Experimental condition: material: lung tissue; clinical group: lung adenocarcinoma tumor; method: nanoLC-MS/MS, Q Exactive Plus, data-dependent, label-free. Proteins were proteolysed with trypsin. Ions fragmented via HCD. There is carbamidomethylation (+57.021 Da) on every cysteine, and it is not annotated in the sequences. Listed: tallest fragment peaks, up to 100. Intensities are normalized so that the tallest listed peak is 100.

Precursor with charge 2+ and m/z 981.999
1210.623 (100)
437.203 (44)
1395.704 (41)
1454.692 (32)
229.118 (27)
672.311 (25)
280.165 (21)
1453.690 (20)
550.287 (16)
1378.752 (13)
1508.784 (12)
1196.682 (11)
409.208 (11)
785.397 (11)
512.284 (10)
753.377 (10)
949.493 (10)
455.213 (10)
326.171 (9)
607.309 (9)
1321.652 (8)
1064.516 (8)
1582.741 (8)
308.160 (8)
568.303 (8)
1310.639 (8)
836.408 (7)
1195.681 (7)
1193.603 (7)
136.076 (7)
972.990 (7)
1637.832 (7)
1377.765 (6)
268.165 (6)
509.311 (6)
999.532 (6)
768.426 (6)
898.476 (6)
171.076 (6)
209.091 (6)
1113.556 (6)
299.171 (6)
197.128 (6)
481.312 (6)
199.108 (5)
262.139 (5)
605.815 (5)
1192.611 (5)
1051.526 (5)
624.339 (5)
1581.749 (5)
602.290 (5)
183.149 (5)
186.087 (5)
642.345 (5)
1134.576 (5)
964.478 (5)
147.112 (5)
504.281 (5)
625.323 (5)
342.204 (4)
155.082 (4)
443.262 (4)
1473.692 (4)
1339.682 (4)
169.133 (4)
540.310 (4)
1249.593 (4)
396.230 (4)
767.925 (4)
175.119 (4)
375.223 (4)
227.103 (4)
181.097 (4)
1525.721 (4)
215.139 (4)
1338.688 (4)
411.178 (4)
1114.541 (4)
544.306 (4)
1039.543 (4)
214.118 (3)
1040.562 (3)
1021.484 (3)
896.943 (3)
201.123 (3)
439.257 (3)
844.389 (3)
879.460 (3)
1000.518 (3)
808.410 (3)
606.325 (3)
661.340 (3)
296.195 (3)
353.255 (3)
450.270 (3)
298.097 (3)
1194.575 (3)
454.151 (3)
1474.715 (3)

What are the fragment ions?
ion	m/z
y1	147.11
int(PV-CO)	169.13
int(GQ)	186.09
int(PV)	197.13
a2	199.11
int(VE-CO)	201.12
b2-H2O	209.09
int(TL)	215.14
b2	227.10
int(VE)	229.12
y2	262.14
int(CH)	298.10
int(LGQ)	299.17
b3-H2O	308.16
b3	326.17
int(VEL)	342.20
y3	375.22
int(ICH)	411.18
b4-H2O	437.20
int(PVEL)	439.26
b4	455.21
y4	512.28
b5-H2O	550.29
b5	568.30
y10^2	605.82
b6-H2O	607.31
int(PVELGQ)	624.34
b6	625.32
y11-NH3^2	661.34
y5	672.31
b7	753.38
y6	785.40
y7	898.48
b9	964.48
p-H2O^2	972.99
y8	999.53
y10-H2O	1192.61
y10-NH3	1193.60
y10	1210.62
y11-NH3	1321.65
y11	1338.69
y11+i	1339.68
y12	1395.70
y13	1508.78
y14	1637.83

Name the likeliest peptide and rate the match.
1. EPVELGQPNTLICHIDK, probability 0.99

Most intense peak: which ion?
The annotation at m/z 1210.623 is y10, which stands for the last 10 residues (PNTLICHIDK), charge 1+.